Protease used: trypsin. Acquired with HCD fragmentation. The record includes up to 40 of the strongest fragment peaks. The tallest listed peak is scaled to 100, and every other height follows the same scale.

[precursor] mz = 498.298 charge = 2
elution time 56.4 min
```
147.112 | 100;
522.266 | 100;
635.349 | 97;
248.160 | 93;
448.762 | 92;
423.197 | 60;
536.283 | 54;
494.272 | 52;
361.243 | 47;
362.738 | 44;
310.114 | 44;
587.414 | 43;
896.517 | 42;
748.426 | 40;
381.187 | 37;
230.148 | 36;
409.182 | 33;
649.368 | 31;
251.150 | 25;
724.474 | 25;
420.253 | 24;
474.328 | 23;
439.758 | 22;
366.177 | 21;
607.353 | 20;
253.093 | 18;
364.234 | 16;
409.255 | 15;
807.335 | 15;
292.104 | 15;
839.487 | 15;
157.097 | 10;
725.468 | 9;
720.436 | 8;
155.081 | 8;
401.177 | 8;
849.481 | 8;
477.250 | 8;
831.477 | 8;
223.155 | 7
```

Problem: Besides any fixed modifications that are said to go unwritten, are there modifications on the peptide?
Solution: No, nothing to report.

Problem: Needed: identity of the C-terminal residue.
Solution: Lysine (K).

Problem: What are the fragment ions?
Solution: y1 = 147.112; b2 = 157.097; int HL-CO = 223.155; y2-H2O = 230.148; y2 = 248.160; int HL = 251.150; int DH = 253.093; int GDH = 310.114; y3 = 361.243; y6(2+) = 362.738; int HLI = 364.234; int DHL = 366.177; a4 = 381.187; b4 = 409.182; y7(2+) = 420.253; int GDHL = 423.197; y8-H2O(2+) = 439.758; y8(2+) = 448.762; y4 = 474.328; a5 = 494.272; b5 = 522.266; y5 = 587.414; a6 = 607.353; b6 = 635.349; a7 = 720.436; y6 = 724.474; b7 = 748.426; b8-H2O = 831.477; b8 = 849.481; y8 = 896.517

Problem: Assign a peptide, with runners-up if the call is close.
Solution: VGDHLILTK (confidence 0.99)

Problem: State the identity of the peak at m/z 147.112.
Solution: m/z 147.112 is y1: the last residue (K), charge 1+.

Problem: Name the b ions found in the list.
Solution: b2, b4, b5, b6, b7 and b8.

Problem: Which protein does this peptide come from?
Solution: Selenide, water dikinase (selD, Q6MK42, Bdellovibrio bacteriovorus), residues 170 to 178.

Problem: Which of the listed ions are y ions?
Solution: y1, y2, y3, y4, y5, y6, y7 and y8.